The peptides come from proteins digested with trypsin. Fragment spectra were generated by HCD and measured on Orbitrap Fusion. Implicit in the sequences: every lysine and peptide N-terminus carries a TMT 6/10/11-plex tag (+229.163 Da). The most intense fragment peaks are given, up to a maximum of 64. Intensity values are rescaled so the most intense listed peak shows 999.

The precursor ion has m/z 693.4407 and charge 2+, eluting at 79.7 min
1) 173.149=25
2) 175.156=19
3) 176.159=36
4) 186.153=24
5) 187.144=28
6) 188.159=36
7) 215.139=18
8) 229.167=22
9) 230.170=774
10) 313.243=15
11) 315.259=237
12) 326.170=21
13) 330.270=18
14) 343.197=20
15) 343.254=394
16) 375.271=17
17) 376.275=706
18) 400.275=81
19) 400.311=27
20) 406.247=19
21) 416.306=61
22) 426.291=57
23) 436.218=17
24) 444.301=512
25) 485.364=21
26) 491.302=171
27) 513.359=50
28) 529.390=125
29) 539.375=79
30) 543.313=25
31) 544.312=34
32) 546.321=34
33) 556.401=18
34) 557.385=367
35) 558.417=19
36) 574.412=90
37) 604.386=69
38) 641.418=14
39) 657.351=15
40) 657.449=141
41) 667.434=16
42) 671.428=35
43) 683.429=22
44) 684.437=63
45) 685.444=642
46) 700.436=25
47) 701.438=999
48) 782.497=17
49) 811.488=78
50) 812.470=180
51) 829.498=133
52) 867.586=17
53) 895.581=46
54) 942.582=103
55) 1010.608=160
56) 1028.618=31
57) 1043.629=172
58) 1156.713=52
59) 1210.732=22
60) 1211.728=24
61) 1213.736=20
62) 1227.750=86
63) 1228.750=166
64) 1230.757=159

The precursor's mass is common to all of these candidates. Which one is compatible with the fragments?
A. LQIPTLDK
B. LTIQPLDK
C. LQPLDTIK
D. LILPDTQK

Candidate B: LTIQPLDK. Looking at matched b and y ions, we get 8 for A, 14 for B, 4 for C and 4 for D.

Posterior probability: 0.99
Identified fragments: {"701.44": "y4", "230.17": "tag ion", "376.28": "y1", "685.44": "b4", "444.30": "b2", "343.25": "b1", "557.39": "b3", "315.26": "a1", "812.47": "y5-NH3", "1043.63": "y7", "491.30": "y2", "1010.61": "b7", "657.45": "a4", "829.50": "y5", "529.39": "a3", "942.58": "y6", "539.38": "b3-H2O", "811.49": "y5-H2O", "604.39": "y3", "684.44": "precursor-H2O++", "416.31": "a2", "426.29": "b2-H2O", "895.58": "b6", "187.14": "int TI-CO", "683.43": "y4-H2O", "326.17": "int PLD", "343.20": "int TIQ", "406.25": "y5-H2O++", "215.14": "int TI", "867.59": "a6", "782.50": "b5", "667.43": "b4-H2O"}